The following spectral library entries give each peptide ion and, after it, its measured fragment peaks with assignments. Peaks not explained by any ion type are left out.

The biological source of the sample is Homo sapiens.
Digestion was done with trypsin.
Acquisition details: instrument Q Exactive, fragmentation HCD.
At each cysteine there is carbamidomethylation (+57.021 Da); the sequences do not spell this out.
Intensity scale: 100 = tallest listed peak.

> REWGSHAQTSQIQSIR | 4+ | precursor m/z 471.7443
158.093: 10 y1-NH3
173.129: 11 int SI-CO
175.120: 57 y1
201.123: 7 int SI
288.204: 10 y2
375.236: 71 y3
377.176: 33 b6^2
412.694: 26 b7^2
476.723: 63 b8^2
485.284: 90 y4-H2O
486.272: 39 y4-NH3
503.295: 100 y4
518.242: 37 b9-H2O^2
527.249: 23 b9^2
561.759: 31 b10-H2O^2
570.770: 18 b10^2
616.285: 17 b5
616.381: 26 y5
625.788: 19 b11-H2O^2
634.793: 17 b11^2
753.343: 18 b6
824.381: 21 b7
Reliability: almost certain, 99%